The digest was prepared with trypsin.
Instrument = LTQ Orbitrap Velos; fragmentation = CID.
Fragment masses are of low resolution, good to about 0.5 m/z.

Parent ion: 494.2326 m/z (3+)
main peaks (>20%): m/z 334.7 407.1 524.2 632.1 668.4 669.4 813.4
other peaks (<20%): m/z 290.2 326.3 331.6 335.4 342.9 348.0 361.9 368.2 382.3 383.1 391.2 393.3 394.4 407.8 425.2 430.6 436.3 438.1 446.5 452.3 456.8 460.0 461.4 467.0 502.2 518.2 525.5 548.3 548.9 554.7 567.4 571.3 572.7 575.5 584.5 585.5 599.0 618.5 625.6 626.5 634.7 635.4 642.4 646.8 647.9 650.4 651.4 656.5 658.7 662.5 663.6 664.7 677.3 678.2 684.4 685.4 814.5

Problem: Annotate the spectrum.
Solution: 571.3 y4, 668.4 y5, 334.7 y5++, 368.2 b3, 425.2 b4, 524.2 b5, 342.9 b6++, 813.4 b7, 393.3 y3-H2O, 650.4 y5-H2O, 669.4 y5 iso1, 814.5 b7 iso1

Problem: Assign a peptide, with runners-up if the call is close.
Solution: K[Label:13C(6)15N(2)]AC[Carbamidomethyl]GVC[Carbamidomethyl]EPC[Carbamidomethyl]QQK[Label:13C(6)15N(2)] - confident, 99%